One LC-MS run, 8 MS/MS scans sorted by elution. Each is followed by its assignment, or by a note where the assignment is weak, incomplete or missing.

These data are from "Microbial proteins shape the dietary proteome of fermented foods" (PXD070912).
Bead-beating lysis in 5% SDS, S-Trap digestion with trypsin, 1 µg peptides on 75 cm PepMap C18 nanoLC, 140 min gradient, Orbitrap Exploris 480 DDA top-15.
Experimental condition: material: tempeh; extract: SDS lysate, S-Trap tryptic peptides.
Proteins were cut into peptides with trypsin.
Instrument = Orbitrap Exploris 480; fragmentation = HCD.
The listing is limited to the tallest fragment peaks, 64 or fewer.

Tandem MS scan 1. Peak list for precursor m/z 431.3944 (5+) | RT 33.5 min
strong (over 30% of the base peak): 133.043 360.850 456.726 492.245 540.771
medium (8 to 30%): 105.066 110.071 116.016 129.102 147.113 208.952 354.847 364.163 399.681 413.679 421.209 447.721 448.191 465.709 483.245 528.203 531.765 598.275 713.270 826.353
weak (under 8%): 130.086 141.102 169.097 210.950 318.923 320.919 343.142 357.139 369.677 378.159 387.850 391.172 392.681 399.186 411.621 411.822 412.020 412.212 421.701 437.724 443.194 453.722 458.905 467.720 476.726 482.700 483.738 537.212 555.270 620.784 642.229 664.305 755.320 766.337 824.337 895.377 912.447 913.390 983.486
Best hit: AN(+0.98)THQC(+57.02)LSC(+57.02)PAASRPGC(+57.02)HK [0.80]; ANTHQ(+0.98)C(+57.02)LSC(+57.02)PAASRPGC(+57.02)HK [0.15]
The fragments leave the site open.
Peak assignments, assuming the first:
y1	147.11
y5	598.28
y7 2+	421.21
y8	912.45
y8 2+	456.73
y9	983.49
y9 2+	492.25
y10 2+	540.77
y10 3+	360.85
y11 2+	620.78
y12 2+	664.31
b6	713.27
b6 2+	357.14
b7	826.35
b7 2+	413.68
b8	913.39
b9 2+	537.21
y1-H2O	129.10
y1-NH3	130.09
y8-H2O 2+	447.72
y9-H2O 2+	483.25
y9-NH3 2+	483.74
y10-H2O 2+	531.77
b8-H2O	895.38
b8-H2O 2+	448.19
b9-H2O 2+	528.20
int(PA-CO)	141.10
int(PA)	169.10
imm(H)	110.07
imm(C(cam))	133.04

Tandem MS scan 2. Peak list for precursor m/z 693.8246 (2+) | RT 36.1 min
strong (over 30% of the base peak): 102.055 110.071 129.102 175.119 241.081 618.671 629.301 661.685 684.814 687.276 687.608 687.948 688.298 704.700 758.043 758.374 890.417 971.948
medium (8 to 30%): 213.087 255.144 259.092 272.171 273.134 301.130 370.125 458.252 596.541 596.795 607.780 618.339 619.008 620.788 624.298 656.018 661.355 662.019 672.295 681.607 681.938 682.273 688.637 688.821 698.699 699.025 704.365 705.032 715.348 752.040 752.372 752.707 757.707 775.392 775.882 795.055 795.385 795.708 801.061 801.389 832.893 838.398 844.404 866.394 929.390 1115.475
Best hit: EQREEQEWPR [0.99]
Modified residues: none; Mass error: +1.6 ppm; Share of listed intensity explained: 25%
Peak assignments:
y1	175.12
y2	272.17
y3	458.25
y5	715.35
y9 2+	629.30
b5	672.30
b7	929.39
b8	1115.48
y2-NH3	255.14
y9-NH3 2+	620.79
b2-NH3	241.08
a1	102.06
prec-H2O 2+	684.81

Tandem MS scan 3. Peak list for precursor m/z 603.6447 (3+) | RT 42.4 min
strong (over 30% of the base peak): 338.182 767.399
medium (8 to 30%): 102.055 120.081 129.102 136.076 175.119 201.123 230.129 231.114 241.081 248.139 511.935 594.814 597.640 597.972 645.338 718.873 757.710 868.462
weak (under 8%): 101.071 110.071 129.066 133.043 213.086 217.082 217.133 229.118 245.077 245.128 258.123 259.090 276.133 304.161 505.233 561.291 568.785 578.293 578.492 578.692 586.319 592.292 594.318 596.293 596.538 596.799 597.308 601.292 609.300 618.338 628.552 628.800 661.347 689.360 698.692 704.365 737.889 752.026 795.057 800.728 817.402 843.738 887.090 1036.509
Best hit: QFPFPRP(+15.99)PHQKEER [0.30]; QFPFPRPP(+15.99)HQKEER [0.30]; QFPFPRPPH(+15.99)QKEER [0.15]
The fragments leave the site open.
Peak assignments, assuming the first:
y1	175.12
y2	304.16
y5	689.36
y8	1036.51
y10 2+	645.34
y11 2+	718.87
y12 2+	767.40
y12 3+	511.94
b2	276.13
b2-H2O	258.12
a1	101.07
a2	248.14
prec-H2O 3+	597.64
prec-NH3 3+	597.97
int(FP-CO)	217.13
int(EE-H2O)	241.08
int(FP)	245.13
int(EE)	259.09
imm(E)	102.06
imm(H)	110.07
imm(F)	120.08

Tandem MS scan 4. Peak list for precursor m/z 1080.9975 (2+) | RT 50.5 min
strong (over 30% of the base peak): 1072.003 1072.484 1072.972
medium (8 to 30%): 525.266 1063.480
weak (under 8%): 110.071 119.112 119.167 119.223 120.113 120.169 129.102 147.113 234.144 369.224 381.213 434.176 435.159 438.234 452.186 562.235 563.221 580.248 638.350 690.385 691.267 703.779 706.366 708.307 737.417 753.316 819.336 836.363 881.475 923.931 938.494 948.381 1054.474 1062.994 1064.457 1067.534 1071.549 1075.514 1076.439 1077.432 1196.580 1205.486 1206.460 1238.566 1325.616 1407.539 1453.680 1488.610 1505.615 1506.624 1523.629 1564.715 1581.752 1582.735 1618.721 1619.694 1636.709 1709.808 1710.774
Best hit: QGQ(+0.98)HQQQEEEGGSVLSGFSK [0.95]
Modified residues: deamidation on Q3; Mass error: +3.9 ppm; Share of listed intensity explained: 54%
Peak assignments:
y1	147.11
y2	234.14
y3	381.21
y4	438.23
y5	525.27
y6	638.35
y7	737.42
y9	881.48
y10	938.49
y11	1067.53
y12	1196.58
y13	1325.62
y14	1453.68
y15	1581.75
y16	1709.81
y17 2+	923.93
b4	452.19
b5	580.25
b6	708.31
b7	836.36
b14	1523.63
b15	1636.71
y1-H2O	129.10
y15-NH3	1564.72
b4-H2O	434.18
b4-NH3	435.16
b5-H2O	562.24
b5-NH3	563.22
b7-NH3	819.34
b8-NH3	948.38
b9-H2O	1076.44
b9-NH3	1077.43
b10-H2O	1205.49
b10-NH3	1206.46
b13-NH3	1407.54
b13-H2O 2+	703.78
b14-H2O	1505.62
b14-NH3	1506.62
b14-H2O 2+	753.32
b15-H2O	1618.72
b15-NH3	1619.69
prec-NH3 2+	1072.48
imm(H)	110.07

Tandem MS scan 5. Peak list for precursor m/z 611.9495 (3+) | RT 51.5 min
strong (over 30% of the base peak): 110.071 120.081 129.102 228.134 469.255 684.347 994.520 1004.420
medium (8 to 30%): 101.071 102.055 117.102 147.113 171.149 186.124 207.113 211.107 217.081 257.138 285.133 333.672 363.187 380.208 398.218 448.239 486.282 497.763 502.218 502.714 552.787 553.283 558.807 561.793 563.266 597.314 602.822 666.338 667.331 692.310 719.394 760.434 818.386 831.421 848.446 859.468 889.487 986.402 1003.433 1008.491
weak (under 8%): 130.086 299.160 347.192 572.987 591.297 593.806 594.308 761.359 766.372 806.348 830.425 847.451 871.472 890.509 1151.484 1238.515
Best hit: HFLAQSFNT(-18.01)NEDTAEK [0.85]
Modified residues: dehydration on T9; Mass error: -3.4 ppm; Share of listed intensity explained: 52%
Peak assignments:
y1	147.11
y3	347.19
y4	448.24
y5	563.27
y6	692.31
y7	806.35
y9	1003.43
y9 2+	502.22
b2	285.13
b3	398.22
b4	469.26
b5	597.31
b5 2+	299.16
b6	684.35
b7	831.42
y1-H2O	129.10
y1-NH3	130.09
y9-NH3	986.40
b3-H2O	380.21
b6-H2O	666.34
b6-H2O 2+	333.67
a2	257.14
int(DT)	217.08
imm(Q)	101.07
imm(E)	102.06
imm(H)	110.07
imm(F)	120.08

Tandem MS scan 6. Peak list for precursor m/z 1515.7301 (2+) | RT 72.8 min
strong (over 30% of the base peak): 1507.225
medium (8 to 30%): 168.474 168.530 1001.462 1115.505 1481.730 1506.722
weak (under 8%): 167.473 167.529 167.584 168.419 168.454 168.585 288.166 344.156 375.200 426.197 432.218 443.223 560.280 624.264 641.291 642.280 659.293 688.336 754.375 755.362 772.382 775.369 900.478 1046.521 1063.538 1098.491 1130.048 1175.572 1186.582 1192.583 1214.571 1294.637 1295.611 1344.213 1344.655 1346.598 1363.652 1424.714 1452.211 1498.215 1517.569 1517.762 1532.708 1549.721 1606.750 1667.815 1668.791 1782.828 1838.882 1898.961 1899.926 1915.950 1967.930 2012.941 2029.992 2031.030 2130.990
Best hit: QSQVSELKYEGNWGPLVNPESQQGSP(+15.99)R [0.75]
Peak assignments:
y2	288.17
y3	375.20
y4	432.22
y5	560.28
y6	688.34
y7	775.37
y9	1001.46
y10	1115.51
y11	1214.57
y13	1424.71
y14	1481.73
y15	1667.82
y17	1838.88
y18	1967.93
y19	2130.99
y20 2+	1130.05
y21 2+	1186.58
y23 2+	1294.64
b3	344.16
b4	443.22
b6	659.29
b7	772.38
b8	900.48
b9	1063.54
b10	1192.58
b12	1363.65
b13	1549.72
b14	1606.75
b17	1915.95
b18	2029.99
y10-NH3	1098.49
b4-NH3	426.20
b6-H2O	641.29
b6-NH3	642.28
b7-H2O	754.38
b7-NH3	755.36
b9-NH3	1046.52
b10-NH3	1175.57
b13-NH3	1532.71
b18-NH3	2012.94
prec-H2O 2+	1506.72
prec-NH3 2+	1507.23

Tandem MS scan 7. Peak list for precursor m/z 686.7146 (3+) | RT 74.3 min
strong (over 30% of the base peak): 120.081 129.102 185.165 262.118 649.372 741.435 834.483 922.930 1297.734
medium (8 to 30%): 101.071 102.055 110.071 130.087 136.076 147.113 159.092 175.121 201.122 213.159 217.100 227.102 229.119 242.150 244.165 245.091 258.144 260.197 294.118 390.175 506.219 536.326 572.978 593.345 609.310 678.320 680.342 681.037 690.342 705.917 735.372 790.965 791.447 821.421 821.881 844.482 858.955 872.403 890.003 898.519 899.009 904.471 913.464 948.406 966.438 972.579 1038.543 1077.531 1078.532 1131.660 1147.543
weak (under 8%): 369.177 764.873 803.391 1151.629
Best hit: FNQSVALPEVKEDQVLIK selected as M+1 [0.99]
Modified residues: none; Share of listed intensity explained: 60%
Peak assignments:
y1	147.11
y2	260.20
y7	844.48
y8	972.58
y9 2+	536.33
y11	1297.73
y11 2+	649.37
y12 2+	705.92
y13 2+	741.44
y14 2+	790.97
y15 2+	834.48
y16 2+	898.52
b2	262.12
b3	390.18
y1-H2O	129.10
y1-NH3	130.09
y16-NH3 2+	890.00
b2-NH3	245.09
int(VL-CO)	185.17
int(EV-CO)	201.12
int(VL)	213.16
int(PE)	227.10
int(EV)	229.12
int(KE)	258.14
imm(Q)	101.07
imm(E)	102.06
imm(F)	120.08

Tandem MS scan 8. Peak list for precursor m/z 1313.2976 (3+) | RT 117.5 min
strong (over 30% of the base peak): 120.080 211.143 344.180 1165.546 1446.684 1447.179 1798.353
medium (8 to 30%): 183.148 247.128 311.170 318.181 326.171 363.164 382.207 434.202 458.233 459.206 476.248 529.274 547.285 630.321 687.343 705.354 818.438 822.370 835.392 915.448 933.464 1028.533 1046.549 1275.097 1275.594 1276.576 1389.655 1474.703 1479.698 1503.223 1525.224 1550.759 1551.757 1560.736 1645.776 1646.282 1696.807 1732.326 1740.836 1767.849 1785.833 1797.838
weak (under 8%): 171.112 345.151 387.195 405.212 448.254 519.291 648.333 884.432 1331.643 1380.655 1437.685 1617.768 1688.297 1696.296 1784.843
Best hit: VSTPHNHNAFASFAFSRYAHSLPFATVEAEEISGSR selected as M+3 [0.40]; VSTPHNHN(+0.98)AFASFAFSRYAHSLPFATVEAEEISGSR selected as M+2 [0.10]; VSTPHN(+0.98)HNAFASFAFSRYAHSLPFATVEAEEISGSR selected as M+2 [0.10]
The extra dalton could be deamidation or an isotope peak.
Peak assignments, assuming the first:
y5	519.29
y6	648.33
y17 2+	915.45
b7 2+	387.20
b21 2+	1165.55
b27 2+	1479.70
y6-H2O	630.32
y14-H2O	1474.70
imm(F)	120.08